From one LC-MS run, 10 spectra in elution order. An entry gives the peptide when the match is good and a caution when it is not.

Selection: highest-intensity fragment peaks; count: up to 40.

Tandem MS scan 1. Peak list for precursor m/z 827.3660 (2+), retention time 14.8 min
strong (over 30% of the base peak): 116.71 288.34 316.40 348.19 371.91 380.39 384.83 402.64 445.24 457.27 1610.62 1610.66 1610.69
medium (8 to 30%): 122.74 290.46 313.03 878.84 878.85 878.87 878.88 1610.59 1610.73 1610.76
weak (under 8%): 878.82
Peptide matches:
#1 AQHC[Carbamidomethyl]ETGC[Carbamidomethyl]HKPGSGK 60%
Fragment annotation: 348.19 [y4]; 445.24 [y5]

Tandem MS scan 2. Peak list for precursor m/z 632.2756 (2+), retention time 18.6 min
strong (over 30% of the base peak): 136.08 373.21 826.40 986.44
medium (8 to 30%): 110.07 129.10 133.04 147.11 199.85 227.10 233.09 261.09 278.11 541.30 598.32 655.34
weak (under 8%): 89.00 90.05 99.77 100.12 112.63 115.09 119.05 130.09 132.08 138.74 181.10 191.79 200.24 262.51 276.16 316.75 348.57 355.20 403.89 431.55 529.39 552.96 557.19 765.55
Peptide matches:
#1 YNC[Carbamidomethyl]GNGGPAPEK 99%
Theoretical neutral mass: 1262.5350 Da | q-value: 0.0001 | Organism: Schistosoma mansoni | Residues the ladder does not order: Y1-N2, G4-N5, P8-A9
Fragment annotation: 129.10 [y1-H2O]; 130.09 [y1-NH3]; 133.04 [Imm-C(cam)]; 136.08 [Imm-Y]; 147.11 [y1]; 227.10 [internal PE]; 261.09 [b2-NH3]; 276.16 [y2]; 278.11 [b2]; 355.20 [y3-H2O]; 373.21 [y3]; 541.30 [y5]; 598.32 [y6]; 655.34 [y7]; 826.40 [y9]; 986.44 [y10]

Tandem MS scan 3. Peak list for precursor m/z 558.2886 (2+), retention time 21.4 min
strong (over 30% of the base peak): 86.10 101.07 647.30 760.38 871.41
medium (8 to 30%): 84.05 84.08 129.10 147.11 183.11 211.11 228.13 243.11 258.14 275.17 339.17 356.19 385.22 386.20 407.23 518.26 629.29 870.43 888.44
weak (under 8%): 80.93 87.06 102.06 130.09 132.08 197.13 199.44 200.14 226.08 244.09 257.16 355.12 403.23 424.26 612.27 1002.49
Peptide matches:
#1 LNQLEDQQK 99%
Theoretical neutral mass: 1114.5619 Da | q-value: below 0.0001 | Residues the ladder does not order: none
Fragment annotation: 84.05 [Imm-E-H2O]; 84.08 [Imm-K-NH3]; 86.10 [Imm-L/I]; 87.06 [Imm-N]; 101.07 [Imm-Q]; 102.06 [Imm-E]; 129.10 [y1-H2O]; 130.09 [y1-NH3]; 147.11 [y1]; 200.14 [a2]; 211.11 [b2-NH3]; 228.13 [b2]; 243.11 [internal NQ]; 244.09 [internal DQ]; 257.16 [y2-H2O]; 258.14 [y2-NH3]; 275.17 [y2]; 339.17 [b3-NH3]; 356.19 [b3]; 385.22 [y3-H2O]; 386.20 [y3-NH3]; 403.23 [y3]; 518.26 [y4]; 629.29 [y5-H2O]; 647.30 [y5]; 760.38 [y6]; 870.43 [y7-H2O]; 871.41 [y7-NH3]; 888.44 [y7]; 1002.49 [y8]

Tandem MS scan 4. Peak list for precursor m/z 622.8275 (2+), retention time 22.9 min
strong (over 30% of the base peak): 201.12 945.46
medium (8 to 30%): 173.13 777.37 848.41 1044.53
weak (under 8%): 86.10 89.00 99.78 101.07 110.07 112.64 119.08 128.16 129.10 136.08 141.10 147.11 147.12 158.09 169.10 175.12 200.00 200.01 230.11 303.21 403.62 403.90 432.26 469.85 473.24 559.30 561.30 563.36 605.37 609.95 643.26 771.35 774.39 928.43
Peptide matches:
#1 SIVPASEEEKR 99%
Theoretical neutral mass: 1243.6408 Da | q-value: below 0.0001 | Organism: Schistosoma mansoni | Residues the ladder does not order: S1-I2, S6-E7
Fragment annotation: 86.10 [Imm-L/I]; 141.10 [internal PA-CO]; 158.09 [y1-NH3]; 169.10 [internal PA]; 173.13 [a2]; 175.12 [y1]; 201.12 [b2]; 303.21 [y2]; 432.26 [y3]; 473.24 [y8++]; 561.30 [y4]; 643.26 [internal PASEEE]; 777.37 [y6]; 848.41 [y7]; 928.43 [y8-NH3]; 945.46 [y8]; 1044.53 [y9]

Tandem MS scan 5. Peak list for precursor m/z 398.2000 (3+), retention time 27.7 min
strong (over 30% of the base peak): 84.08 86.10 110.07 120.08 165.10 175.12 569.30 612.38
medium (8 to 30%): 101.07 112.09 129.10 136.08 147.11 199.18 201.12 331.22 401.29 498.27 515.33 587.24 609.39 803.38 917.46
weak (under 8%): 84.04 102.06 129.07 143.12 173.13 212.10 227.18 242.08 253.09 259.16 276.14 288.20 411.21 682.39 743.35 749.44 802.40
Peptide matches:
#1 FQPPNYDRR 90%
Theoretical neutral mass: 1191.5785 Da | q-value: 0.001 | Organism: Schistosoma mansoni | Residues the ladder does not order: F1-Q2, P3-D7
Fragment annotation: 84.04 [Imm-Q-NH3]; 101.07 [Imm-Q]; 112.09 [Imm-R-NH3]; 120.08 [Imm-F]; 136.08 [Imm-Y]; 175.12 [y1]; 276.14 [b2]; 331.22 [y2]; 587.24 [internal PPNYD]; 743.35 [internal PPNYDR]; 802.40 [y6-H2O]; 803.38 [y6-NH3]; 917.46 [y7]
Probable second peptide in the scan: KVVDHPNIIR (3+, m/z 397.57): 288.20 [y2]; 401.29 [y3]; 515.33 [y4]; 612.38 [y5]; 749.44 [y6]

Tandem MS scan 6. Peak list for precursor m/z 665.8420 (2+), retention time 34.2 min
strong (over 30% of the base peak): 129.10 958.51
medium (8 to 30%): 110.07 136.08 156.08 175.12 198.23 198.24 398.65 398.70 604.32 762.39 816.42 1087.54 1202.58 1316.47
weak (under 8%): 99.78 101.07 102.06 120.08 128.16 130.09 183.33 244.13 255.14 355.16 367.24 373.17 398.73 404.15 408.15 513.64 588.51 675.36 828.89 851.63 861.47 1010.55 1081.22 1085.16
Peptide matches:
#1 KDEPVSANPFAR 99%
Theoretical neutral mass: 1329.6677 Da | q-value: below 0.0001 | Organism: Schistosoma mansoni | Residues the ladder does not order: N8-A11
Fragment annotation: 102.06 [Imm-E]; 120.08 [Imm-F]; 175.12 [y1]; 244.13 [b2]; 355.16 [b3-H2O]; 373.17 [b3]; 604.32 [y5]; 675.36 [y6]; 762.39 [y7]; 861.47 [y8]; 958.51 [y9]; 1087.54 [y10]; 1202.58 [y11]

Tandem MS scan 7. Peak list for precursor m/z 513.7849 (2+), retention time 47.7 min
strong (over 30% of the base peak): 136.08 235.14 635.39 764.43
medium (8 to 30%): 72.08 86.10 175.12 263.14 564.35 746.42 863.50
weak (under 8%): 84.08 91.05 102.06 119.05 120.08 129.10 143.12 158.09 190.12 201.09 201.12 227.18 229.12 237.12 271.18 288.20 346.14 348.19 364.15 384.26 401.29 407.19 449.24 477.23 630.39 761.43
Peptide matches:
#1 YVEAYLLR 99%
Theoretical neutral mass: 1025.5546 Da | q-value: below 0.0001 | Residues the ladder does not order: none
Fragment annotation: 72.08 [Imm-V]; 86.10 [Imm-L/I]; 102.06 [Imm-E]; 136.08 [Imm-Y]; 158.09 [y1-NH3]; 175.12 [y1]; 201.09 [internal EA]; 201.12 [internal VE-CO]; 227.18 [internal LL]; 229.12 [internal VE]; 235.14 [a2]; 263.14 [b2]; 271.18 [y2-NH3]; 288.20 [y2]; 346.14 [internal EAY-H2O]; 348.19 [internal AYL]; 364.15 [internal EAY]; 384.26 [y3-NH3]; 401.29 [y3]; 477.23 [internal EAYL]; 564.35 [y4]; 635.39 [y5]; 746.42 [y6-H2O]; 764.43 [y6]; 863.50 [y7]

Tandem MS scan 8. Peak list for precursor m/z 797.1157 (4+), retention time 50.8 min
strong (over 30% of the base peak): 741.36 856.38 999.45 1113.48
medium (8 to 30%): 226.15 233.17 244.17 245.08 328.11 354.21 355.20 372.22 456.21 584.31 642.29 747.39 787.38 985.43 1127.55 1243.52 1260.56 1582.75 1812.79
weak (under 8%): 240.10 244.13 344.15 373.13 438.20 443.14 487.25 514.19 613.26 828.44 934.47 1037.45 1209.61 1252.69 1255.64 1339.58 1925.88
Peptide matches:
#1 KPDDWVDEQFIDDPDDKKPDNWDQPK 99%
Theoretical neutral mass: 3184.4262 Da | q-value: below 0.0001 | Residues the ladder does not order: K1-P2, P14-D16, P19-D20, N21-W22, P25-K26
Fragment annotation: 226.15 [b2]; 244.13 [y4++]; 244.17 [y2]; 245.08 [internal DE]; 328.11 [internal PDD]; 344.15 [internal VDE]; 354.21 [y3-H2O]; 355.20 [y3-NH3]; 372.22 [y3]; 373.13 [internal DEQ]; 438.20 [b4-H2O]; 443.14 [internal DDPD]; 456.21 [b4]; 487.25 [y4]; 514.19 [internal PDDW]; 584.31 [internal PDDKK]; 613.26 [internal PDDWV]; 642.29 [b5]; 741.36 [b6]; 787.38 [y6]; 856.38 [b7]; 985.43 [b8]; 999.45 [y8]; 1113.48 [b9]; 1127.55 [y9]; 1243.52 [b10-NH3]; 1255.64 [y10]; 1260.56 [b10]; 1582.75 [y13]; 1812.79 [y15]; 1925.88 [y16]

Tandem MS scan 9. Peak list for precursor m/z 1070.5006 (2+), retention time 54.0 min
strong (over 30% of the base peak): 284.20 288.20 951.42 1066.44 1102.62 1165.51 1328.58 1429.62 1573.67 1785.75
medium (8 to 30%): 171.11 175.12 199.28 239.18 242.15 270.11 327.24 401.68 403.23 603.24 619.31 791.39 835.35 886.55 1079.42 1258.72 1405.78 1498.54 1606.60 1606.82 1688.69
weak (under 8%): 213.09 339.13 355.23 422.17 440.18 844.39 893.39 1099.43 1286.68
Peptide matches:
#1 LGLAPDGSTYVDC[Carbamidomethyl]ATSEDIR 99%
Theoretical neutral mass: 2138.9790 Da | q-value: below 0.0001 | Organism: Schistosoma mansoni | Residues the ladder does not order: L1-G2, G7-S8, A14-T15, S16-E17
Fragment annotation: 171.11 [b2]; 175.12 [y1]; 213.09 [internal PD]; 242.15 [internal GLA]; 270.11 [internal PDG]; 284.20 [b3]; 288.20 [y2]; 327.24 [a4]; 355.23 [b4]; 403.23 [y3]; 619.31 [y5]; 791.39 [y7]; 893.39 [y16++]; 951.42 [y8]; 1066.44 [y9]; 1165.51 [y10]; 1328.58 [y11]; 1429.62 [y12]; 1573.67 [y14]; 1688.69 [y15]; 1785.75 [y16]

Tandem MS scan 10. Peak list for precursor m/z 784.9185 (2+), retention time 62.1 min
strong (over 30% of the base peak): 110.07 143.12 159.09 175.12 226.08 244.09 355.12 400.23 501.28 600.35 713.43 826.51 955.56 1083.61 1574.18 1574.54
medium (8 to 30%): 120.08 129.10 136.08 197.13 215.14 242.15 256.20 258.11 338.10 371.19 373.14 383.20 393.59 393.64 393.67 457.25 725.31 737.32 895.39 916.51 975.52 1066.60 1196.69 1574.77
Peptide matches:
#1 ENELQELLVTPAGR 99%
Theoretical neutral mass: 1567.8206 Da | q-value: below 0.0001 | Organism: Schistosoma mansoni | Residues the ladder does not order: E1-N2, P11-G13
Fragment annotation: 175.12 [y1]; 226.08 [b2-H2O]; 242.15 [internal LQ]; 244.09 [b2]; 258.11 [internal QE]; 355.12 [b3-H2O]; 371.19 [internal ELQ]; 373.14 [b3]; 383.20 [y4-NH3]; 400.23 [y4]; 501.28 [y5]; 600.35 [y6]; 713.43 [y7]; 725.31 [b6-H2O]; 826.51 [y8]; 955.56 [y9]; 1066.60 [y10-NH3]; 1083.61 [y10]; 1196.69 [y11]

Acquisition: Organism(s): Schistosoma mansoni. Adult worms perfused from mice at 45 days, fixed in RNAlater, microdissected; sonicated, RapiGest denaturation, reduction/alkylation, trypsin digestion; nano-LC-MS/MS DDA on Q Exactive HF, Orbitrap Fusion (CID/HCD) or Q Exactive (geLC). Digested with trypsin.